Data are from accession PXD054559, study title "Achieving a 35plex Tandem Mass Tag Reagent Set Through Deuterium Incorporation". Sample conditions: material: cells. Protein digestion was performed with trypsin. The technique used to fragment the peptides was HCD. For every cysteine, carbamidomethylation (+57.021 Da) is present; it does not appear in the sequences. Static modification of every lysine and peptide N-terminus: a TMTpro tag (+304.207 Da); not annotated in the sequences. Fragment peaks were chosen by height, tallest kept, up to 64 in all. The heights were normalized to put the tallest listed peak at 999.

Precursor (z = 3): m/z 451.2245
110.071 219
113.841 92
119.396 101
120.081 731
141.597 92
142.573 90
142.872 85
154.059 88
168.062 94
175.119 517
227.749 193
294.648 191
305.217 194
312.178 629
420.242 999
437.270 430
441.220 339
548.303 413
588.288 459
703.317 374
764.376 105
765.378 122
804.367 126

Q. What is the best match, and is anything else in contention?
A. DQTDFEHR (99%)

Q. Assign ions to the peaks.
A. 420.242 b1; 120.081 immonium F; 312.178 y2; 175.119 y1; 588.288 y4; 548.303 b2; 703.317 y5; 441.220 y3; 110.071 immonium H; 305.217 cleaved tag; 294.648 y4++; 804.367 y6; 764.376 b4

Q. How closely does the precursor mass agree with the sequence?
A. Calculated m/z: 451.2236; error: +2.1 ppm.